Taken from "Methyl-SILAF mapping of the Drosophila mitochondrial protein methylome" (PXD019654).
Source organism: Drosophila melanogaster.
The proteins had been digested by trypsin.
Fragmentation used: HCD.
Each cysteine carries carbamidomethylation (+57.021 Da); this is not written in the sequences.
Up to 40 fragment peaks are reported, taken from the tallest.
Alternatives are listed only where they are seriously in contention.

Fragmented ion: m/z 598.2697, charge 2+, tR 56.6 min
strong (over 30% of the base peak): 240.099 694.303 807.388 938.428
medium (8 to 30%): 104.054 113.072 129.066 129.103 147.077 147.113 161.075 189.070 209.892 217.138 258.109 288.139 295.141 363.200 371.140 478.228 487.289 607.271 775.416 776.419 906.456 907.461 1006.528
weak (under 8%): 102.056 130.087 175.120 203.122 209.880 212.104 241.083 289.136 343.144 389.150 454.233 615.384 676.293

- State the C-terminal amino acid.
  R (arginine).

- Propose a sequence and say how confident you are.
  EQMLSEDTSR (confidence 0.99)

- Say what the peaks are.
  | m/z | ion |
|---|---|
| 102.056 | a1 |
| 104.054 | Imm-M |
| 175.120 | y1 |
| 240.099 | b2-18 |
| 241.083 | b2-17 |
| 258.109 | b2 |
| 363.200 | y3 |
| 371.140 | b3-18 |
| 389.150 | b3 |
| 478.228 | y4 |
| 607.271 | y5 |
| 676.293 | y6-18 |
| 694.303 | y6 |
| 807.388 | y7 |
| 938.428 | y8 |

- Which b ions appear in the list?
  b2 and b3.

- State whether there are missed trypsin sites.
  None present.

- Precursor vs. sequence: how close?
  Theoretical m/z = 598.2666, thus error = +5.2 ppm.

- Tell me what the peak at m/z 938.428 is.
  m/z 938.428 corresponds to y8, i.e. the last 8 residues (MLSEDTSR), charge 1+.